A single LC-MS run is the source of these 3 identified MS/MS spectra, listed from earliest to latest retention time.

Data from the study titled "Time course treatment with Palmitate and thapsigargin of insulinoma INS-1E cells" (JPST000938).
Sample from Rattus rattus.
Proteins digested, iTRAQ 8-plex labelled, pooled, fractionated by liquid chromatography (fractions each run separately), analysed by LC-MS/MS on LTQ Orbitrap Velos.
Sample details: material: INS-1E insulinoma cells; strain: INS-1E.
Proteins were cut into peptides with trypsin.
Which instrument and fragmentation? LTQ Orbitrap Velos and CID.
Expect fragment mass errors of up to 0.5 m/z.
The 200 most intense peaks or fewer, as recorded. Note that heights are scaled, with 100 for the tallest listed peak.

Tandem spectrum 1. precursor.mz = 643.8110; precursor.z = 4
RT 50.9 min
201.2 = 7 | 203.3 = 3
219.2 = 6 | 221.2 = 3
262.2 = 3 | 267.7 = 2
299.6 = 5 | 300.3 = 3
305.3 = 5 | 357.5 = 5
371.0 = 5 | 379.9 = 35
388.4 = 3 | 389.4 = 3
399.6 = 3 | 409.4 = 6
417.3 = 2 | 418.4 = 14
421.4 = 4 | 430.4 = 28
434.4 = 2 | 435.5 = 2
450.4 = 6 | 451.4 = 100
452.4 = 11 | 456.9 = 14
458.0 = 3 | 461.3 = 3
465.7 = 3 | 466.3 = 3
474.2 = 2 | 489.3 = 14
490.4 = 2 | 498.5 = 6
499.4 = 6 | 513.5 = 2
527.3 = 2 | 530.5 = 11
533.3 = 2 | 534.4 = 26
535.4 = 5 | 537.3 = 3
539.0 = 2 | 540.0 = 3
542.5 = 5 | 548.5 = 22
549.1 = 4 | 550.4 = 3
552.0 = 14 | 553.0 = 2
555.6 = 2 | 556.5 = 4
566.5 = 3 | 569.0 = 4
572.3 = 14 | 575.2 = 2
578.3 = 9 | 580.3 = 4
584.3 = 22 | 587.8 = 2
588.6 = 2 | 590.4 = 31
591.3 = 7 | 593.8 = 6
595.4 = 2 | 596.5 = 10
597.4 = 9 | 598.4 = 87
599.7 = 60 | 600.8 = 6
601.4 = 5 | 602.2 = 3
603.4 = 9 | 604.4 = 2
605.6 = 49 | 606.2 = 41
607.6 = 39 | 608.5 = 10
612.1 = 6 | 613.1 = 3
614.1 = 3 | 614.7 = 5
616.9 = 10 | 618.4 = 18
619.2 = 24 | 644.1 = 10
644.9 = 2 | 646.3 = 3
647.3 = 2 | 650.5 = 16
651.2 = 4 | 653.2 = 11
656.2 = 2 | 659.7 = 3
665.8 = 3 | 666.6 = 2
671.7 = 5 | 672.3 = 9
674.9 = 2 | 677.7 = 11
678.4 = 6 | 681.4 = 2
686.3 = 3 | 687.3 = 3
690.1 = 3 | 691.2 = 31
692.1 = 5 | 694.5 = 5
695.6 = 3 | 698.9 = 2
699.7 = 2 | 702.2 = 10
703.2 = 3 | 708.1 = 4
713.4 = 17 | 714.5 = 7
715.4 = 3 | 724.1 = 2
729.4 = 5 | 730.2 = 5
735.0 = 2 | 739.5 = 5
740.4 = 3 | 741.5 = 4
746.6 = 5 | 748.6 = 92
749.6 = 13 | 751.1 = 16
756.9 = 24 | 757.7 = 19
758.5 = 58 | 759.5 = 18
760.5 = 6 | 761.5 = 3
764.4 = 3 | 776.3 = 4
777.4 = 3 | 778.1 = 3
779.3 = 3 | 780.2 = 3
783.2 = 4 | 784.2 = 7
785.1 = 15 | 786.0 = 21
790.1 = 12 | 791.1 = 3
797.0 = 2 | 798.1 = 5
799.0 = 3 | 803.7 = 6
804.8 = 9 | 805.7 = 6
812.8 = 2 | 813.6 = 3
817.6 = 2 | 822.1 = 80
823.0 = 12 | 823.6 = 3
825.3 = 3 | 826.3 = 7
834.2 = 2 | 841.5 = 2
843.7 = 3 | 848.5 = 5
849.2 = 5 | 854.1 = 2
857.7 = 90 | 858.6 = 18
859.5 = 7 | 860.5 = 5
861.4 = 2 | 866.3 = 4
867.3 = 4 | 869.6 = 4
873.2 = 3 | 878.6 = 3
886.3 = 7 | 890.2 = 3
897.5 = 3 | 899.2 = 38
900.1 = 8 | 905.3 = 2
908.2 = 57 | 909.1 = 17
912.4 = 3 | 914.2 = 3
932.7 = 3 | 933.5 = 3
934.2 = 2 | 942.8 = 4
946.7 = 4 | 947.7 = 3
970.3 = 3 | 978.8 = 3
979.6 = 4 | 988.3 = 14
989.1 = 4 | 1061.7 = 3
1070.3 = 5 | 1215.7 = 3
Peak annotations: 379.9: y3++, 418.4: b1, 430.4: y4++, 451.4: y1, 452.4: y1 13C, 489.3: b2, 490.4: b2 13C, 552.0: b7++, 590.4: a3, 598.4: y2, 618.4: b3, 691.2: b9++, 746.6: b4, 748.6: b10++, 758.5: y3, 759.5: y3 13C, 822.1: b11++, 857.7: b12++, 899.2: b13-H2O++, 908.2: b13++, 946.7: b6, 947.7: b6 13C, 988.3: b14++
Rank 1: (+304.21)-LAEQAERYDDM(+15.99)ATC(+57.02)M(+15.99)K(+304.21)
Confidence in the match: high
Close rivals: none
Calculated monoisotopic mass: 2571.2229 Da; Observed mass: 2571.215 Da

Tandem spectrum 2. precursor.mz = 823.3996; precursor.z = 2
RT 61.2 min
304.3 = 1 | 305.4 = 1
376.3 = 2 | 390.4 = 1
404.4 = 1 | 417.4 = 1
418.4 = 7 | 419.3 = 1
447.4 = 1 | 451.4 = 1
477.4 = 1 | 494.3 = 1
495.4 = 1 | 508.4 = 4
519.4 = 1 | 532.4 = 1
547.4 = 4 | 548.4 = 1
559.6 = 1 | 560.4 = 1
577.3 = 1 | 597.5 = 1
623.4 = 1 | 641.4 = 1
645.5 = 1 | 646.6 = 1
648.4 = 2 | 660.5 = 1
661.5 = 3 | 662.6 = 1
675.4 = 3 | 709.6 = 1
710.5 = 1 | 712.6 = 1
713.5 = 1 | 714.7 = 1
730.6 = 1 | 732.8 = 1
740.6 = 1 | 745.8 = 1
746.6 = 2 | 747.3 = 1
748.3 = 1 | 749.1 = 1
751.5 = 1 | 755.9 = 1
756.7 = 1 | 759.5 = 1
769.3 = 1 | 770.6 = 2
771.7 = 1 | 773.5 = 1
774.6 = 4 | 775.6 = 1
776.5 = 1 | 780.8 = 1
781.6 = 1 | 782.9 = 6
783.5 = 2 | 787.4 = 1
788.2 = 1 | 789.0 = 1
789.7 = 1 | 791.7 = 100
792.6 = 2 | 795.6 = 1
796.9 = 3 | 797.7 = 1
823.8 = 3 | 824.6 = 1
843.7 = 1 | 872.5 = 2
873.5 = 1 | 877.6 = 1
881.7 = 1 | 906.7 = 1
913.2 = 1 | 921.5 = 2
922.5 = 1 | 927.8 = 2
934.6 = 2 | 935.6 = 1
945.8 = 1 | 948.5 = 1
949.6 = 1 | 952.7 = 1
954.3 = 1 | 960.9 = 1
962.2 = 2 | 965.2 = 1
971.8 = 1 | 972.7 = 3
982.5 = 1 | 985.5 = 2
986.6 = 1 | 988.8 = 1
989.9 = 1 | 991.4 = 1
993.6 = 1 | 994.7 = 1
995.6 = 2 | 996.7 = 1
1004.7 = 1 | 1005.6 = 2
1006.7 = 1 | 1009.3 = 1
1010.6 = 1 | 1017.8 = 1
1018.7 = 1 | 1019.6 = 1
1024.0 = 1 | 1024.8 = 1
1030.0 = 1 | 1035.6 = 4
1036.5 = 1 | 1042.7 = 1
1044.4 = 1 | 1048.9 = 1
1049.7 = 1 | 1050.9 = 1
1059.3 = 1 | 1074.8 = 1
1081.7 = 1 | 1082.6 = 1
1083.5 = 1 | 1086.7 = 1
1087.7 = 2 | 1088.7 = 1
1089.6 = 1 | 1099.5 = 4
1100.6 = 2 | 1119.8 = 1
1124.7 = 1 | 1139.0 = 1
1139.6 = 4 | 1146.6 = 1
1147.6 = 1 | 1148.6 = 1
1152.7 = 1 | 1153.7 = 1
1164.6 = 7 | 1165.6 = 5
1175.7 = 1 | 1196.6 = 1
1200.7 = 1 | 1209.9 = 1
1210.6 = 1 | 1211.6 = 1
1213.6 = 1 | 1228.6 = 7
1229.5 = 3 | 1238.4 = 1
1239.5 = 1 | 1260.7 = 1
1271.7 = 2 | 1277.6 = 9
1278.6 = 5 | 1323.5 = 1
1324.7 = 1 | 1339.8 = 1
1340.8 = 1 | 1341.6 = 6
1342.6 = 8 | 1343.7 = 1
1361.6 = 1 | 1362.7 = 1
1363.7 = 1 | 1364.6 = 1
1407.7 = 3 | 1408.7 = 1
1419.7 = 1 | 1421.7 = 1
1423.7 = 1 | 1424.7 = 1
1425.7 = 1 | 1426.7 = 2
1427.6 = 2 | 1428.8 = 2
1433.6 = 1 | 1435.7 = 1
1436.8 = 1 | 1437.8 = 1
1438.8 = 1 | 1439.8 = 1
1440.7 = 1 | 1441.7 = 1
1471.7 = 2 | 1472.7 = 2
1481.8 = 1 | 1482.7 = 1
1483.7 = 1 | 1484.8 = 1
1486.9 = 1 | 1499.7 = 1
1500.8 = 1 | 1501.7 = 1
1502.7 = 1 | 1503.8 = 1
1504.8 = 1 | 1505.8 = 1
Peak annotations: 418.4: b1, 419.3: b1 13C, 547.4: b2, 548.4: b2 13C, 661.5: b3, 662.6: b3 13C, 774.6: b4, 775.6: b4 13C, 934.6: b5, 935.6: b5 13C, 1099.5: y9, 1100.6: y9 13C, 1228.6: y10, 1229.5: y10 13C, 1471.7: b10, 1472.7: b10 13C
Rank 1: (+304.21)-IENLC(+57.02)AM(+15.99)GFDR
Confidence in the match: fairly high
Close rivals: none
Calculated monoisotopic mass: 1644.7907 Da; Observed mass: 1644.785 Da

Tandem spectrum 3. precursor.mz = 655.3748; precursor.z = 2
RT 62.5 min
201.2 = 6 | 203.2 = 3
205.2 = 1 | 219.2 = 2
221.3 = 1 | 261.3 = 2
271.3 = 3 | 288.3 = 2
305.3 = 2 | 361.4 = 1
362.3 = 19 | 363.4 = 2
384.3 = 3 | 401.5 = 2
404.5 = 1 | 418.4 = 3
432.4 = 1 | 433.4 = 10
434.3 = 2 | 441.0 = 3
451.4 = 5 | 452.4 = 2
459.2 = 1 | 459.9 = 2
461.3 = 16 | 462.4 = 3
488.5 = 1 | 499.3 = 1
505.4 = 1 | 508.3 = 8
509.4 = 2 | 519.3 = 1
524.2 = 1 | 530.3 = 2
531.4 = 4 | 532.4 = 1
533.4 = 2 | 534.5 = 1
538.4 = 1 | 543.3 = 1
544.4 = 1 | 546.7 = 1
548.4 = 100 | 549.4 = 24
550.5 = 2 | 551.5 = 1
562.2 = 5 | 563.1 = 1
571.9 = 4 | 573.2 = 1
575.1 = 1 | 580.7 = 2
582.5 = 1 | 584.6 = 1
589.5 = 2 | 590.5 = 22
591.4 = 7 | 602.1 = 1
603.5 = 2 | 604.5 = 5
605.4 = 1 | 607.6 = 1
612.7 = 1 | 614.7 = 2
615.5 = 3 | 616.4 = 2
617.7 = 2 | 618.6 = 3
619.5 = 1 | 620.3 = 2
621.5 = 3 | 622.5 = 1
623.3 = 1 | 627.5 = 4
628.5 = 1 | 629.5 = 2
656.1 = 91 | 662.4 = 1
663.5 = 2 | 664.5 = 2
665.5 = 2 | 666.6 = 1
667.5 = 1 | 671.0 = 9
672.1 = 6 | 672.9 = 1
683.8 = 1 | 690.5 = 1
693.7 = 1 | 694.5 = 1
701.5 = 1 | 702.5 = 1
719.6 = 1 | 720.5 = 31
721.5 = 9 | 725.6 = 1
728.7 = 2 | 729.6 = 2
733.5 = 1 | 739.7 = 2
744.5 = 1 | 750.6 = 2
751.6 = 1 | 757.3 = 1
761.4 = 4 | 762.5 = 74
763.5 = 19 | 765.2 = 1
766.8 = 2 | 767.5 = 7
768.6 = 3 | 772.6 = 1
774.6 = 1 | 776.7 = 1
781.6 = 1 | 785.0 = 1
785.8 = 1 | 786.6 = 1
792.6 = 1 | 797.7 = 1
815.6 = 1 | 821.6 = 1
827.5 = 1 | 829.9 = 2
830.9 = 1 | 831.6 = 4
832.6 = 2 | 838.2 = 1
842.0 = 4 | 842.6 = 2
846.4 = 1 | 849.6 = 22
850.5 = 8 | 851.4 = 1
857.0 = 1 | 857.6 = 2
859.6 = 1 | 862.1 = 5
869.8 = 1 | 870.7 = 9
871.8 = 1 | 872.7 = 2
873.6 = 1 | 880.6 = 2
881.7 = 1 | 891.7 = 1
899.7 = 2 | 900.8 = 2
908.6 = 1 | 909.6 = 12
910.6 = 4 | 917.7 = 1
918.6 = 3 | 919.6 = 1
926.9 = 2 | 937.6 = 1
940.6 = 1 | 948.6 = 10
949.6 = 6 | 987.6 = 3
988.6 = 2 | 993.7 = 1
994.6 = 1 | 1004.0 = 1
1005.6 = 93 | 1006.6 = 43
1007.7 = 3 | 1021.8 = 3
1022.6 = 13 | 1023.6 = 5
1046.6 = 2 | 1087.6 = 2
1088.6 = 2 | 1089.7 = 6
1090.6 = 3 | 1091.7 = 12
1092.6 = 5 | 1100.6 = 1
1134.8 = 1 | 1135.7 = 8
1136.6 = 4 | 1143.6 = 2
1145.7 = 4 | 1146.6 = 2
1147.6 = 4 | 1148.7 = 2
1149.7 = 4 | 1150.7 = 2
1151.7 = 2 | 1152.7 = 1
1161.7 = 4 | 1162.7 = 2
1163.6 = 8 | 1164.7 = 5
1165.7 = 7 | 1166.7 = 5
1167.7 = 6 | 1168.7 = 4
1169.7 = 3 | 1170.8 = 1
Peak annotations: 271.3: y2-NH3, 362.3: b1, 363.4: b1 13C, 384.3: y3-NH3, 433.4: a2, 461.3: b2, 462.4: b2 13C, 531.4: y4-NH3, 532.4: y4-NH3 13C, 548.4: y4, 549.4: y4 13C, 590.5: b3, 591.4: b3 13C, 720.5: y6, 721.5: y6 13C, 762.5: b5, 763.5: b5 13C, 831.6: y7-H2O, 832.6: y7-H2O 13C, 849.6: y7, 850.5: y7 13C, 909.6: b6, 910.6: b6 13C, 948.6: y8, 949.6: y8 13C, 1022.6: b7, 1023.6: b7 13C, 1135.7: b8, 1136.6: b8 13C
Rank 1: (+304.21)-GVEGDFLIR
Confidence in the match: high
Close rivals: none
Calculated monoisotopic mass: 1308.7345 Da; Observed mass: 1308.735 Da